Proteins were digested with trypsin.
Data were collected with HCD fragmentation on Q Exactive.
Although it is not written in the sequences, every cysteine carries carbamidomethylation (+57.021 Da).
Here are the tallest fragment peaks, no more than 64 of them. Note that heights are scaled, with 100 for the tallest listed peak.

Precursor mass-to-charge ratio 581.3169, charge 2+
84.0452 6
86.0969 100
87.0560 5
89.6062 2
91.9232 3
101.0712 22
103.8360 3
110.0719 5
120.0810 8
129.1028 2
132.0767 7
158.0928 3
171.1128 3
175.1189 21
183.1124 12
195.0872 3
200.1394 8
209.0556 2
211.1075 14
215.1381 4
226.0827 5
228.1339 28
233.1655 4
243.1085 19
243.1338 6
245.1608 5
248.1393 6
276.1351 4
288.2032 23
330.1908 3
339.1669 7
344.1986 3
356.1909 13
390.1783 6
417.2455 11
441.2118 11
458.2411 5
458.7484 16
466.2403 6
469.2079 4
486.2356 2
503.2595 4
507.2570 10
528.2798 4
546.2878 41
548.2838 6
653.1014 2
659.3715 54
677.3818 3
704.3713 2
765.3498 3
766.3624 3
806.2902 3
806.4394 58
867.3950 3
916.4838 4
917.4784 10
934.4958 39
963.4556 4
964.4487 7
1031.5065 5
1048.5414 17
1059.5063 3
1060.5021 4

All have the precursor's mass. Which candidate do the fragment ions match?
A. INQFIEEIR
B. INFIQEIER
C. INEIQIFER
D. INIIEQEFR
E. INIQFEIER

Answer: A
For the b and y ions, the match counts are 12 for A, 6 for B, 4 for C, 4 for D and 6 for E.

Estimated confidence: 99%
Ion assignments:
175.1189: y1
288.2032: y2
417.2455: y3
546.2878: y4
659.3715: y5
330.1908: y5^2
806.4394: y6
934.4958: y7
1048.5414: y8
228.1339: b2
356.1909: b3
503.2595: b4
158.0928: y1-NH3
528.2798: y4-H2O
916.4838: y7-H2O
917.4784: y7-NH3
458.7484: y7-H2O^2
1031.5065: y8-NH3
211.1075: b2-NH3
339.1669: b3-NH3
486.2356: b4-NH3
200.1394: a2
215.1381: int. IE-CO
243.1085: int. NQ
243.1338: int. IE
248.1393: int. QF-CO
276.1351: int. QF
390.1783: int. NQF
84.0452: immonium E-H2O
86.0969: immonium L/I
87.0560: immonium N
101.0712: immonium Q
120.0810: immonium F